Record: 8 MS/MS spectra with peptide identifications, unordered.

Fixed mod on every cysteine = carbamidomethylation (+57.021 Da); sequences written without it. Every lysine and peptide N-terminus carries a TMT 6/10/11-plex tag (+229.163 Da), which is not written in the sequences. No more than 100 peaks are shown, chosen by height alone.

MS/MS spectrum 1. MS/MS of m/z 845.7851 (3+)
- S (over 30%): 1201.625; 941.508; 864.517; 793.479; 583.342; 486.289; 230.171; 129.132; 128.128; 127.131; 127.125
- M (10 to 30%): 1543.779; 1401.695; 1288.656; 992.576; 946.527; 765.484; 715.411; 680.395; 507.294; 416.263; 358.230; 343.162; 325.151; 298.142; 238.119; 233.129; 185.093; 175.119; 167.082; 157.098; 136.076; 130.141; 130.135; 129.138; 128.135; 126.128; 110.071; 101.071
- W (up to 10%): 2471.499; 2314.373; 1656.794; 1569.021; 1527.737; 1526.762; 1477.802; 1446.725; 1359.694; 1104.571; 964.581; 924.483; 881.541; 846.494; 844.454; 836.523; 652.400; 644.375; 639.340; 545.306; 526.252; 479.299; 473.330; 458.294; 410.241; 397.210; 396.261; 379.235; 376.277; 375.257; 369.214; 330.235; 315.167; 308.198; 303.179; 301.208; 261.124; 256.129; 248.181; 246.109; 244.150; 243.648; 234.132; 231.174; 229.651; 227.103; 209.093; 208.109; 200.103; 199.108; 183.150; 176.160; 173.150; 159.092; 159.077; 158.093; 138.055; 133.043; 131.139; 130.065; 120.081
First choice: QQPPLAQPSASPYPEAVELQR (prob. 99%)
Intensity explained: 86%; Source protein: ATP-dependent RNA helicase DHX33 (DHX33, Q9H6R0); Measured neutral mass: 2534.333 Da
Identified fragments: 175.119 y1+ | 303.179 y2+ | 416.263 y3+ | 545.306 y4+ | 644.375 y5+ | 715.411 y6+ | 941.508 y8+ | 1104.571 y9+ | 1201.625 y10+ | 1288.656 y11+ | 1359.694 y12+ | 1446.725 y13+ | 1543.779 y14+ | 358.230 b1+ | 486.289 b2+ | 583.342 b3+ | 680.395 b4+ | 793.479 b5+ | 864.517 b6+ | 992.576 b7+ | 158.093 y1-NH3+ | 924.483 y8-NH3+ | 1526.762 y14-NH3+ | 330.235 a1+ | 458.294 a2+ | 652.400 a4+ | 765.484 a5+ | 836.523 a6+ | 964.581 a7+ | 157.098 internal PS-CO | 159.077 internal SA | 167.082 internal PS-H2O | 185.093 internal PS | 199.108 internal PE-CO | 200.103 internal AQ | 209.093 internal PE-H2O | 227.103 internal PE | 233.129 internal PY-CO | 238.119 internal PSA-H2O | 246.109 internal SAS | 256.129 internal PSA | 261.124 internal PY | 298.142 internal PEA | 308.198 internal PPL | 343.162 internal PSAS | 379.235 internal PPLA | 397.210 internal PEAV | 410.241 internal PLAQ | 507.294 internal PPLAQ | 526.252 internal PEAVE | 639.340 internal PEAVEL | 101.071 immonium Q | 136.076 immonium Y | 230.171 tag ion | 126.128 reporter | 127.125 reporter | 127.131 reporter | 128.128 reporter | 128.135 reporter | 129.132 reporter | 129.138 reporter | 130.135 reporter | 130.141 reporter | 131.139 reporter | 231.174 tag ion M+1 | 234.132 internal PY-CO M+1

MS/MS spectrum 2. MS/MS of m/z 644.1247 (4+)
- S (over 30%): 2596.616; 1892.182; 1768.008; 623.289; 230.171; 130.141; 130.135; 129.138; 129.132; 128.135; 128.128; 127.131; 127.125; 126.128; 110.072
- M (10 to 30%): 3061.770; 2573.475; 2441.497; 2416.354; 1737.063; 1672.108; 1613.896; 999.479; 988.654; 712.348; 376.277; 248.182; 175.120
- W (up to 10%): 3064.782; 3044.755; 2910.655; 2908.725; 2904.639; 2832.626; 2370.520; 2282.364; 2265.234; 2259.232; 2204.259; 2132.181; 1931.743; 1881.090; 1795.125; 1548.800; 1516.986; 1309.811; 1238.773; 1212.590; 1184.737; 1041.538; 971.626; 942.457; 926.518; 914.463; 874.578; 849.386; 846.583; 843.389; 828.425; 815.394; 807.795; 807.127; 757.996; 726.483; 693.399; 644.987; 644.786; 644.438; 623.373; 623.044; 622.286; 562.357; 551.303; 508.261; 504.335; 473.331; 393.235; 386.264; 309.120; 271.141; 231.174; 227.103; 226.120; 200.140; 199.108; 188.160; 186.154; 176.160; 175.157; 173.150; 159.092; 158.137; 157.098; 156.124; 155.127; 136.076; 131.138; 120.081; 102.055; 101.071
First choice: SKSLFKNCDLMWK (prob. 90%)
Intensity explained: 59%; Source protein: Dihydropteridine reductase (QDPR, P09417); Measured neutral mass: 2572.470 Da
Identified fragments: 376.277 y1+ | 562.357 y2+ | 693.399 y3+ | 874.578 b4+ | 1768.008 b9+ | 1881.090 b10+ | 846.583 a4+ | 2573.475 p+ | 120.081 immonium F | 159.092 immonium W | 230.171 tag ion | 126.128 reporter | 127.125 reporter | 127.131 reporter | 128.128 reporter | 128.135 reporter | 129.132 reporter | 129.138 reporter | 130.135 reporter | 130.141 reporter | 131.138 reporter | 231.174 tag ion M+1

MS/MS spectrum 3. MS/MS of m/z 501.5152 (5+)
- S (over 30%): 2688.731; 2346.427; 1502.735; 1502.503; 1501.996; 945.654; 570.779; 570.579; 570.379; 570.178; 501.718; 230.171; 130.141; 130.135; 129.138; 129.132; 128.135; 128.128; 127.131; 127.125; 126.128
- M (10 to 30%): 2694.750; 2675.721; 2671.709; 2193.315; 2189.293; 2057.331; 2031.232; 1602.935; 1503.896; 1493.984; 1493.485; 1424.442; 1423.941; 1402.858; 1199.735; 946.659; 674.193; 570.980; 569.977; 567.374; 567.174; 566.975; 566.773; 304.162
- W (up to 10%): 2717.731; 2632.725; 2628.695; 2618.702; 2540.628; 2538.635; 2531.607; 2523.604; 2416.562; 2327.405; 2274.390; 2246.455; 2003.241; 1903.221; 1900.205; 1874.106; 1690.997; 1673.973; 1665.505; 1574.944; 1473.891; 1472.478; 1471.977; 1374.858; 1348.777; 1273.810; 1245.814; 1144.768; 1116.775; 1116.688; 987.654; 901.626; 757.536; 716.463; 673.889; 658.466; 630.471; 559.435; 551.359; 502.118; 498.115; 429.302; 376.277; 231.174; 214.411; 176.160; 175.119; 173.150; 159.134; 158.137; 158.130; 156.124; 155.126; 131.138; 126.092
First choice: KKAEEEAEAKPK (prob. 90%)
Intensity explained: 36%; Source protein: Probable ATP-dependent RNA helicase DDX23 (DDX23, Q9BUQ8); Measured neutral mass: 2502.540 Da
Identified fragments: 376.277 y1+ | 901.626 y4+ | 551.359 y6++ | 1144.768 b4+ | 1273.810 b5+ | 1402.858 b6+ | 1473.891 b7+ | 1602.935 b8+ | 1673.973 b9+ | 2031.232 b10+ | 559.435 a1+ | 1116.775 a4+ | 1245.814 a5+ | 1374.858 a6+ | 1574.944 a8+ | 2003.241 a10+ | 498.115 p-NH3^5 | 230.171 tag ion | 126.128 reporter | 127.125 reporter | 127.131 reporter | 128.128 reporter | 128.135 reporter | 129.132 reporter | 129.138 reporter | 130.135 reporter | 130.141 reporter | 131.138 reporter | 231.174 tag ion M+1

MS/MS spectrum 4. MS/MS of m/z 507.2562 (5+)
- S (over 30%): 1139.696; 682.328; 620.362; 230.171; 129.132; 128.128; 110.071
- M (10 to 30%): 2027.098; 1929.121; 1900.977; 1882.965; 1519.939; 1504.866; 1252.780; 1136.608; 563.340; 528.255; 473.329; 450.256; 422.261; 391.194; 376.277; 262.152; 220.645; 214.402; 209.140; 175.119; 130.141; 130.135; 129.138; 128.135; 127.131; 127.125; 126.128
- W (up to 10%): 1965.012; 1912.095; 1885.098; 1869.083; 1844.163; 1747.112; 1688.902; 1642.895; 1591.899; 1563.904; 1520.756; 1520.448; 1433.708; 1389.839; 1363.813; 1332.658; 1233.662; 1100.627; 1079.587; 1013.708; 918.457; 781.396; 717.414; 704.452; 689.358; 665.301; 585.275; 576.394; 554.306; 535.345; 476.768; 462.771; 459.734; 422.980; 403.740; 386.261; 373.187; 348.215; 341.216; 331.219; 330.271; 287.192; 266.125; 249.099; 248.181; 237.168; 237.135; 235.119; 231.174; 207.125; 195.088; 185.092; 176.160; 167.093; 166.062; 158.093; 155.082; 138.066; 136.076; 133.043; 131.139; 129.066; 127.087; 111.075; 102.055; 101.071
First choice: GYLGPPHQGPPM(+15.99)HHVPGHESR (prob. 99%)
Intensity explained: 64%; Source protein: Cleavage stimulation factor subunit 2 (CSTF2, P33240); Measured neutral mass: 2531.245 Da
Identified fragments: 175.119 y1+ | 262.152 y2+ | 391.194 y3+ | 528.255 y4+ | 585.275 y5+ | 682.328 y6+ | 781.396 y7+ | 918.457 y8+ | 459.734 y8++ | 287.192 b1+ | 450.256 b2+ | 563.340 b3+ | 620.362 b4+ | 717.414 b5+ | 1079.587 b8+ | 1136.608 b9+ | 1233.662 b10+ | 158.093 y1-NH3+ | 373.187 y3-H2O+ | 665.301 y6-NH3+ | 1332.658 y12-CH4SO+ | 422.261 a2+ | 535.345 a3+ | 127.087 internal GP-CO | 155.082 internal GP | 167.093 internal GH-CO | 195.088 internal GH | 207.125 internal PH-CO | 209.140 internal HV-CO | 235.119 internal PH | 237.135 internal HV | 266.125 internal HQ | 101.071 immonium Q | 102.055 immonium E | 110.071 immonium H | 136.076 immonium Y | 230.171 tag ion | 126.128 reporter | 127.125 reporter | 127.131 reporter | 128.128 reporter | 128.135 reporter | 129.132 reporter | 129.138 reporter | 130.135 reporter | 130.141 reporter | 131.139 reporter | 111.075 immonium H M+1 | 231.174 tag ion M+1

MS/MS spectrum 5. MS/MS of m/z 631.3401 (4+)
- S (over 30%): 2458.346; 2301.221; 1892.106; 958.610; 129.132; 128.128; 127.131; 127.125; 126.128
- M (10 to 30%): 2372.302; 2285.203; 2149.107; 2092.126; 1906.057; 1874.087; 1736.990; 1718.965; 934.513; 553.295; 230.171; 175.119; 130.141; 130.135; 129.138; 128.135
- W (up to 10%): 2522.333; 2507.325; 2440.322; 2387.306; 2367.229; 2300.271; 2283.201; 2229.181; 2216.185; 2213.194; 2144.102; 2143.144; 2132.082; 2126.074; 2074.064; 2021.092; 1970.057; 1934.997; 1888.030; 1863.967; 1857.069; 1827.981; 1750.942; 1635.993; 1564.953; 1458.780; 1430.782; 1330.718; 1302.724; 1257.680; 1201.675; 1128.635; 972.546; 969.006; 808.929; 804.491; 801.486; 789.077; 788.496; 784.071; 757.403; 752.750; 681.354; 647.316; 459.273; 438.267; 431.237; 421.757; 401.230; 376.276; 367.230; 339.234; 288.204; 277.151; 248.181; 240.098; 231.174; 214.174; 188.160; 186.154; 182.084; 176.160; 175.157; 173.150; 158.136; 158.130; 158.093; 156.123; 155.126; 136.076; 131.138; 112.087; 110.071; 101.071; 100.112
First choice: HADQYKEQM(+15.99)EKANAR (prob. 90%)
Intensity explained: 45%; Source protein: Myosin-10 (MYH10, P35580); Measured neutral mass: 2521.331 Da
Identified fragments: 175.119 y1+ | 431.237 y4+ | 788.496 y5+ | 459.273 y6++ | 1970.057 y12+ | 367.230 b1+ | 438.267 b2+ | 553.295 b3+ | 277.151 b3++ | 681.354 b4+ | 1201.675 b6+ | 401.230 b6+++ | 1330.718 b7+ | 1458.780 b8+ | 2092.126 b11+ | 158.093 y1-NH3+ | 1128.635 y8-CH4SO+ | 1257.680 y9-CH4SO+ | 1906.057 y12-CH4SO+ | 2021.092 y13-CH4SO+ | 2213.194 b13-CH4SO+ | 339.234 a1+ | 1302.724 a7+ | 1430.782 a8+ | 2522.333 p+ | 101.071 immonium Q | 110.071 immonium H | 112.087 immonium R-NH3 | 136.076 immonium Y | 230.171 tag ion | 126.128 reporter | 127.125 reporter | 127.131 reporter | 128.128 reporter | 128.135 reporter | 129.132 reporter | 129.138 reporter | 130.135 reporter | 130.141 reporter | 131.138 reporter | 231.174 tag ion M+1

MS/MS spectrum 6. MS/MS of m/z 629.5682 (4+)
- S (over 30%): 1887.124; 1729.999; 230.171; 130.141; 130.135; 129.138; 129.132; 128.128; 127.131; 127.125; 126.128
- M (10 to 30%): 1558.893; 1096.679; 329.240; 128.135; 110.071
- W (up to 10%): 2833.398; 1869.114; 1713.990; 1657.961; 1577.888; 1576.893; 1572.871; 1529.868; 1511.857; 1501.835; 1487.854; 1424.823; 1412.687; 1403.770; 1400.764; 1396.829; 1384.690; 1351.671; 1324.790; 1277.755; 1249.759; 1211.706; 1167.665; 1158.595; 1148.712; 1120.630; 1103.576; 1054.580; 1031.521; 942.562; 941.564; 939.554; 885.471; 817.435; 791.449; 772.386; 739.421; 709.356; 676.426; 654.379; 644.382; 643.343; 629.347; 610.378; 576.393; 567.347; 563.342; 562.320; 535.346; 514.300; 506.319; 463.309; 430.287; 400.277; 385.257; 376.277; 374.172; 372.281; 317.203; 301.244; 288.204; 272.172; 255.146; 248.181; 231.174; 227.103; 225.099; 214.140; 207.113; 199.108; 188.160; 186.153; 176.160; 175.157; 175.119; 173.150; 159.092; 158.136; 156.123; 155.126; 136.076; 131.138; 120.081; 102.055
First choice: SIHSFM(+15.99)THPEFAIEEELPR (prob. 90%)
Intensity explained: 48%; Source protein: Plasma membrane calcium-transporting ATPase 4 (ATP2B4, P23634); Measured neutral mass: 2514.244 Da
Identified fragments: 175.119 y1+ | 272.172 y2+ | 385.257 y3+ | 514.300 y4+ | 643.343 y5+ | 772.386 y6+ | 885.471 y7+ | 1103.576 y9+ | 317.203 b1+ | 430.287 b2+ | 567.347 b3+ | 654.379 b4+ | 1412.687 b10+ | 255.146 y2-NH3+ | 1031.521 b7-H2O+ | 1384.690 a10+ | 102.055 immonium E | 110.071 immonium H | 120.081 immonium F | 230.171 tag ion | 126.128 reporter | 127.125 reporter | 127.131 reporter | 128.128 reporter | 128.135 reporter | 129.132 reporter | 129.138 reporter | 130.135 reporter | 130.141 reporter | 131.138 reporter | 231.174 tag ion M+1

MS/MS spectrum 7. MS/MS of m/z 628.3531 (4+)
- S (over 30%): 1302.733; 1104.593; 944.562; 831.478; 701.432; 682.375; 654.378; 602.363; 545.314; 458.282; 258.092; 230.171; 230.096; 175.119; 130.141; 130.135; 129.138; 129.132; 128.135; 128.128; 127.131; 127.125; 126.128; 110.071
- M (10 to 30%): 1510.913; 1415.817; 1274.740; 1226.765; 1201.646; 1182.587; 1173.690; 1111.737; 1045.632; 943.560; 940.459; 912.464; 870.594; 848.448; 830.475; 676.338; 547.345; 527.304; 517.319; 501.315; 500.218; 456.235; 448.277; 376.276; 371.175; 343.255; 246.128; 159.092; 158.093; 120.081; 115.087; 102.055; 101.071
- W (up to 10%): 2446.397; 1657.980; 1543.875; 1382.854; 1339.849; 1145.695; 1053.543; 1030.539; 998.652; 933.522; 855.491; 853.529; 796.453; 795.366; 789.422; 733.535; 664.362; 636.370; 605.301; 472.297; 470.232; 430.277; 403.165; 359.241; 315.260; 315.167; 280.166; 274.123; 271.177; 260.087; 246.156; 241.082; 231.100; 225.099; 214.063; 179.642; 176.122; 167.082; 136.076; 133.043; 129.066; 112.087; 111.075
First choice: RGM(+15.99)TVEGLKQFIAAQGSSR (prob. 90%)
Intensity explained: 30%; Source protein: Bifunctional glutamate/proline--tRNA ligase (EPRS1, P07814); Measured neutral mass: 2509.383 Da
Identified fragments: 175.119 y1+ | 605.301 y6+ | 676.338 y7+ | 789.422 y8+ | 796.453 y13++ | 158.093 y1-NH3+ | 855.491 b6-CH4SO+ | 1382.854 b9-CH4SO+ | 1510.913 b10-CH4SO+ | 1657.980 b11-CH4SO+ | 101.071 immonium Q | 102.055 immonium E | 112.087 immonium R-NH3 | 120.081 immonium F | 230.171 tag ion | 126.128 reporter | 127.125 reporter | 127.131 reporter | 128.128 reporter | 128.135 reporter | 129.132 reporter | 129.138 reporter | 130.135 reporter | 130.141 reporter | 176.122 y1+ M+1

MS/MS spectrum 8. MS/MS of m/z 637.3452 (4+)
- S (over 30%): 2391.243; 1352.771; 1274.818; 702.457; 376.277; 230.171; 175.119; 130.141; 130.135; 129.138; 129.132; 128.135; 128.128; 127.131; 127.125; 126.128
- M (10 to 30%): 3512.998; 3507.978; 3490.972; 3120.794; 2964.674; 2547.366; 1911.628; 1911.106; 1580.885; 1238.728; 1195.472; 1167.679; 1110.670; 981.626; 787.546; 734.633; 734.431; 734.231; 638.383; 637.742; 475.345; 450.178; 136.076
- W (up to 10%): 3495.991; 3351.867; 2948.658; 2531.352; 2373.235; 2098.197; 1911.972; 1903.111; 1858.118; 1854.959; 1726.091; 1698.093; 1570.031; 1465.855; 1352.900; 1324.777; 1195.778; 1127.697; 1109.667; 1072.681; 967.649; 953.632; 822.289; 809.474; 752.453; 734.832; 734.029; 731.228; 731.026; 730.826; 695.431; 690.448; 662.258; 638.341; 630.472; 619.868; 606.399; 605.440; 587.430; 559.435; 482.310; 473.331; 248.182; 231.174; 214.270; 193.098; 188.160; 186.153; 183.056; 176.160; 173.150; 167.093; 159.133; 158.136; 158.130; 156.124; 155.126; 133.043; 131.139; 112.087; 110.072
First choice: KHTGIKPFQCPDCDR (prob. 90%)
Intensity explained: 52%; Source protein: Krueppel-like factor 3 (KLF3, P57682); Measured neutral mass: 2545.352 Da
Identified fragments: 175.119 y1+ | 450.178 y3+ | 662.258 y5+ | 822.289 y6+ | 587.430 b1+ | 1352.900 b6+ | 559.435 a1+ | 110.072 immonium H | 112.087 immonium R-NH3 | 133.043 immonium C(cam) | 230.171 tag ion | 126.128 reporter | 127.125 reporter | 127.131 reporter | 128.128 reporter | 128.135 reporter | 129.132 reporter | 129.138 reporter | 130.135 reporter | 130.141 reporter | 131.139 reporter | 231.174 tag ion M+1

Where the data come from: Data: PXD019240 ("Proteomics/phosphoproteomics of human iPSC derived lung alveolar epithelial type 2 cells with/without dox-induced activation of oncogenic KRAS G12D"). Origin (species): Homo sapiens. Peptides were generated by digestion with trypsin. Instrument for these spectra: Q Exactive HF-X. The peak lists were processed by MaxQuant, which moves fragments of known charge to their 1+ m/z.